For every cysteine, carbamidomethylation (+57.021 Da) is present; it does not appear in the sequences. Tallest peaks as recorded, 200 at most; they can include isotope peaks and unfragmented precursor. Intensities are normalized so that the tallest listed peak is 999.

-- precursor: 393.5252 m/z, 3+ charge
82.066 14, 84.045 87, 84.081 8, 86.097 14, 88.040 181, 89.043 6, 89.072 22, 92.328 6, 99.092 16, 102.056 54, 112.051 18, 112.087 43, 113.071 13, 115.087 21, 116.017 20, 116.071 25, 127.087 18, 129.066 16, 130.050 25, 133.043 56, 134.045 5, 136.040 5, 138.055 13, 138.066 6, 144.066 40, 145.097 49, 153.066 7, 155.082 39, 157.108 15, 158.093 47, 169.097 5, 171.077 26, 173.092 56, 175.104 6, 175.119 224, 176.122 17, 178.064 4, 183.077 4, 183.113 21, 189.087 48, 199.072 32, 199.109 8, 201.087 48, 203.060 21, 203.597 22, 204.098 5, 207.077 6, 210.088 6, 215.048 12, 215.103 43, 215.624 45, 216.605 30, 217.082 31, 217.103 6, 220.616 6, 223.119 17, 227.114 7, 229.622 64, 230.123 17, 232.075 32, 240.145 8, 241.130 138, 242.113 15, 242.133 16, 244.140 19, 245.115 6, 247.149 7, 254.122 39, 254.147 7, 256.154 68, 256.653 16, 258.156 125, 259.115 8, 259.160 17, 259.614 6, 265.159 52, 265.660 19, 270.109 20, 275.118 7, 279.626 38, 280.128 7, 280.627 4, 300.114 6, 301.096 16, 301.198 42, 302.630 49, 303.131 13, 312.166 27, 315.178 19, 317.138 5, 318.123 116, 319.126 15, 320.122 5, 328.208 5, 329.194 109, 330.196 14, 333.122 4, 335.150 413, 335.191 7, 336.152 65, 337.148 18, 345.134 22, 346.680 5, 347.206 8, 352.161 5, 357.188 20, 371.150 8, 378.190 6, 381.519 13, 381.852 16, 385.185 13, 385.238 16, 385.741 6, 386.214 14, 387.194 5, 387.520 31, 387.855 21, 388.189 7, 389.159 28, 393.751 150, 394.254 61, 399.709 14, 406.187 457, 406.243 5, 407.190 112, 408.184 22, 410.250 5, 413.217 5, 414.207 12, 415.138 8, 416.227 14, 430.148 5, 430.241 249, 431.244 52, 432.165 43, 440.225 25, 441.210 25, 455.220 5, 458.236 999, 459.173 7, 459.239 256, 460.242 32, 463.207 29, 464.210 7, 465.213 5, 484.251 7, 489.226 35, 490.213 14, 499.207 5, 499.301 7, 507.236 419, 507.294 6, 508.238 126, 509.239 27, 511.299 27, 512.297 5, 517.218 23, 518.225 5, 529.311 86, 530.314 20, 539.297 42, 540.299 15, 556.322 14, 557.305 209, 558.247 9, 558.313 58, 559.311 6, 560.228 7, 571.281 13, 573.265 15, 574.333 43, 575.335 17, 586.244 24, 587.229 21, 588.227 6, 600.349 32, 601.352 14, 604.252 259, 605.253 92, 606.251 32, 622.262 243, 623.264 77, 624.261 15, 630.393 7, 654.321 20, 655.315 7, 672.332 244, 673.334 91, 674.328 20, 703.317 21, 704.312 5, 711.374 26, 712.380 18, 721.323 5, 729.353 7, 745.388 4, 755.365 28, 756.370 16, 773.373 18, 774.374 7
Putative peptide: TRAEVDTACR (0.99)
Elemental formula: C45H79N17O18S
Theoretical neutral mass: 1177.5510 Da
Mass error: +2.4 ppm
Intensity explained: 79%
Cleavages seen: 8 of 9
Measured neutral mass: 1177.554 Da
Residues whose order the peaks leave open: T1-R2
Fragment assignments:
* 175.119 = y1
* 335.150 = y2
* 406.187 = y3
* 203.597 = y3++
* 507.236 = y4
* 254.122 = y4++
* 622.262 = y5
* 258.156 = b2
* 329.194 = b3
* 458.236 = b4
* 229.622 = b4++
* 557.305 = b5
* 672.332 = b6
* 773.373 = b7
* 387.194 = b7++
* 157.108 = y1-H2O
* 158.093 = y1-NH3
* 317.138 = y2-H2O
* 318.123 = y2-NH3
* 389.159 = y3-NH3
* 489.226 = y4-H2O
* 490.213 = y4-NH3
* 245.115 = y4-H2O++
* 604.252 = y5-H2O
* 302.630 = y5-H2O++
* 703.317 = y6-H2O
* 352.161 = y6-H2O++
* 240.145 = b2-H2O
* 241.130 = b2-NH3
* 312.166 = b3-NH3
* 440.225 = b4-H2O
* 441.210 = b4-NH3
* 220.616 = b4-H2O++
* 539.297 = b5-H2O
* 654.321 = b6-H2O
* 755.365 = b7-H2O
* 378.190 = b7-H2O++
* 301.198 = a3
* 430.241 = a4
* 529.311 = a5
* 745.388 = a7
* 387.520 = precursor-H2O+++
* 145.097 = TA-CO internal
* 155.082 = TA-H2O internal
* 173.092 = TA internal
* 183.077 = AE-H2O internal
* 189.087 = DT-CO internal
* 199.072 = DT-H2O internal
* 201.087 = AE internal
* 215.103 = VD internal
* 217.082 = DT internal
* 232.075 = AC internal
* 333.122 = TAC internal
* 357.188 = RAE internal
* 84.045 = Imm-E-H2O
* 88.040 = Imm-D
* 102.056 = Imm-E
* 112.087 = Imm-R-NH3
* 133.043 = Imm-C(cam)
* 89.043 = Imm-D iso1
* 134.045 = Imm-C(cam) iso1
* 176.122 = y1 iso1
* 204.098 = y3++ iso1
* 230.123 = b4++ iso1
* 242.133 = b2-NH3 iso1
* 259.160 = b2 iso1
* 303.131 = y5-H2O++ iso1
* 319.126 = y2-NH3 iso1
* 330.196 = b3 iso1
* 336.152 = y2 iso1
* 387.855 = precursor-H2O+++ iso1
* 388.189 = precursor-H2O+++ iso2
* 407.190 = y3 iso1
* 431.244 = a4 iso1
* 459.239 = b4 iso1
* 460.242 = b4 iso2
* 508.238 = y4 iso1
* 509.239 = y4 iso2
* 530.314 = a5 iso1
* 540.299 = b5-H2O iso1
* 558.313 = b5 iso1
* 559.311 = b5 iso2
* 605.253 = y5-H2O iso1
* 623.264 = y5 iso1
* 673.334 = b6 iso1
* 756.370 = b7-H2O iso1
* 774.374 = b7 iso1

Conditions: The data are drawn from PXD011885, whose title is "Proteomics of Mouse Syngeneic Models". Biological source: Mus musculus. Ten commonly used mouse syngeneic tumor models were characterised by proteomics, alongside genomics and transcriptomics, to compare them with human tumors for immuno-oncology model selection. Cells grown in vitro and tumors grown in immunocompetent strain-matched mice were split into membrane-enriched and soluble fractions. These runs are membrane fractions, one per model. Sample details: strain: A20; tumor type: B cell lymphoma; extract: membrane-enriched fraction. Protease: trypsin. Mass spectrometer: Q Exactive. Fragmentation method: HCD.